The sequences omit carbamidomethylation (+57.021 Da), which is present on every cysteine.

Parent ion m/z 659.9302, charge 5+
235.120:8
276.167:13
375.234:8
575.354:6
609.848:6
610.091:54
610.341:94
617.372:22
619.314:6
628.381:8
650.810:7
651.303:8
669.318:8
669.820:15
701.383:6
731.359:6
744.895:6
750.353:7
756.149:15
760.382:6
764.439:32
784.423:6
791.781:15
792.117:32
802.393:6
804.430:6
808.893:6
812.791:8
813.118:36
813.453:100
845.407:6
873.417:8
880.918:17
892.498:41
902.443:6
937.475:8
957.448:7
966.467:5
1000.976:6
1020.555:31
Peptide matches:
  ASVCPHEGVPRPSGSLELECLQQFK(gg)VTR (90%)
Calculated mass: 3294.6238 Da | Explained intensity: 24% | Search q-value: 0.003 | Source protein: Hexokinase-3 (Hk3, Q3TRM8) | Residues: 15-42 | Organism: Mus musculus | Measured neutral mass: 3294.615 Da | Residues whose order the peaks leave open: A1-E17, L18-L21, T27-R28
Peak assignments: 892.498 = y6, 764.439 = y5, 1020.555 = y7, 617.372 = y4, 880.918 = b17^2, 276.167 = y2, 375.234 = y3

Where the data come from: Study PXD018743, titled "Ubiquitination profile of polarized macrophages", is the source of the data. Biological source: Mus musculus. Proteins were digested with trypsin. The peptide ions were fragmented by HCD; the mass spectrometer was Q Exactive.